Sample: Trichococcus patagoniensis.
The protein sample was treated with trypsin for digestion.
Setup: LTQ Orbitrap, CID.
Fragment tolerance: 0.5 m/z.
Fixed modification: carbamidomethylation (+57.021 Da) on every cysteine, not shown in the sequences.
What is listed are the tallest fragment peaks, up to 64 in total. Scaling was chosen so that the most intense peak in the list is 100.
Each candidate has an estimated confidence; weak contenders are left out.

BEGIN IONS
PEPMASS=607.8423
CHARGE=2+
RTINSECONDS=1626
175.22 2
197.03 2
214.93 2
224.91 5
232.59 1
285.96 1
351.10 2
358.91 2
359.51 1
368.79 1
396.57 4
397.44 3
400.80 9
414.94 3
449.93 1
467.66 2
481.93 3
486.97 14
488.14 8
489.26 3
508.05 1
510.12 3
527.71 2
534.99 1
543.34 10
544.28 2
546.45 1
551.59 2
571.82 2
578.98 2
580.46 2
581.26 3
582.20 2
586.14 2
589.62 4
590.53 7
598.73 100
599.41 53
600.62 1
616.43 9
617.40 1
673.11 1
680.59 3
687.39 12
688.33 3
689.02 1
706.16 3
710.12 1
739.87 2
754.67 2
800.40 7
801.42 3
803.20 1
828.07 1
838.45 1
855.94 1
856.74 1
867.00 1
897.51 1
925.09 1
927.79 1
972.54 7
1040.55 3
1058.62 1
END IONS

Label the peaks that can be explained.
y1+ +R 175.22
y5+ 616.43
y6+ +A 687.39
y7+ +I 800.40
y7++ 400.80
y9+ +GD 972.54
y9++ 486.97
y10++ +L 543.34
b10+ 1040.55
b2-H2O+ 224.91
b5-H2O+ 510.12
b6-H2O+ 581.26
prec-H2O++ 598.73
y5+ 13C 617.40
y6+ 13C 688.33
y7+ 13C 801.42

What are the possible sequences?
  ELGDIAKEAIR (prob. 99%)

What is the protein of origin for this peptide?
Dihydroxy-acid dehydratase (ilvD, A0A2T5IPE6), residues 54 to 64.

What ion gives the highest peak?
m/z 598.73: prec-H2O++, the whole peptide after loss of water.

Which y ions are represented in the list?
y1, y5, y6, y7, y9 and y10.

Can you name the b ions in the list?
b10.